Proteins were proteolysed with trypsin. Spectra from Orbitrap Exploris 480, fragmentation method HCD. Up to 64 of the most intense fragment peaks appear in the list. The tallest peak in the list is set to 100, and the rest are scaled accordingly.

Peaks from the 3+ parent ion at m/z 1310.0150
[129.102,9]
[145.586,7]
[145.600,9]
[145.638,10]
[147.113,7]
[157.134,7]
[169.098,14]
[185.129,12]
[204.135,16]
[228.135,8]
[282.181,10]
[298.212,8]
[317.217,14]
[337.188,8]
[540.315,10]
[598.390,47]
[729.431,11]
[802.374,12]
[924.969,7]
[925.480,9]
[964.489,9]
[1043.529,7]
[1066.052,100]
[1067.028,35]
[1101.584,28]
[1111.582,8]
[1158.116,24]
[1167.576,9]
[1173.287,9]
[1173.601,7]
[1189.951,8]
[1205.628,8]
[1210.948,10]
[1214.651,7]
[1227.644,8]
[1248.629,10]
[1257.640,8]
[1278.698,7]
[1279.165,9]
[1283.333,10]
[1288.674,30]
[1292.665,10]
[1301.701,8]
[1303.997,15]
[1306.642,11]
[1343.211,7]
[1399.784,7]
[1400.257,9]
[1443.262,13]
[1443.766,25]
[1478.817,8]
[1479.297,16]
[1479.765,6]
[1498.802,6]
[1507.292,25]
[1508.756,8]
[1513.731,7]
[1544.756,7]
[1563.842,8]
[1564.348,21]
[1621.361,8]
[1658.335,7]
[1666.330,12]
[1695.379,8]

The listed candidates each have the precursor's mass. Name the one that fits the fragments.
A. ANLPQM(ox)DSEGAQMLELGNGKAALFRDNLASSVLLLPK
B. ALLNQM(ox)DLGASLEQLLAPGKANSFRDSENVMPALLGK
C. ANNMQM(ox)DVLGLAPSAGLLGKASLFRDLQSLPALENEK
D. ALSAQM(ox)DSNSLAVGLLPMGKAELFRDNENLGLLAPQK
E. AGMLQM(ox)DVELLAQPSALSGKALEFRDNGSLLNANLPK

Answer: B (ALLNQM(ox)DLGASLEQLLAPGKANSFRDSENVMPALLGK). The matched b and y ions number 2 for A, 21 for B, 1 for C, 3 for D and 2 for E.

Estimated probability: 0.99
Peak annotations:
mz,ion
129.102,y1-H2O
147.113,y1
157.134,a2
169.098,int(AP)
185.129,b2
204.135,y2
228.135,int(LN)
282.181,int(LAP)
298.212,b3
317.217,y3
540.315,b5
598.390,y6
729.431,y7
802.374,b7
924.969,y17++
1043.529,b10
1066.052,y20++
1101.584,y21++
1158.116,y22++
1205.628,y23-H2O++
1210.948,y34+++
1214.651,y23++
1278.698,y24++
1303.997,prec-H2O+++
1343.211,y25++
1443.262,y27++
1443.766,y27++ isotope
1498.802,y29-NH3++
1507.292,y29++
1563.842,y30++
1564.348,y30++ isotope
1621.361,y31++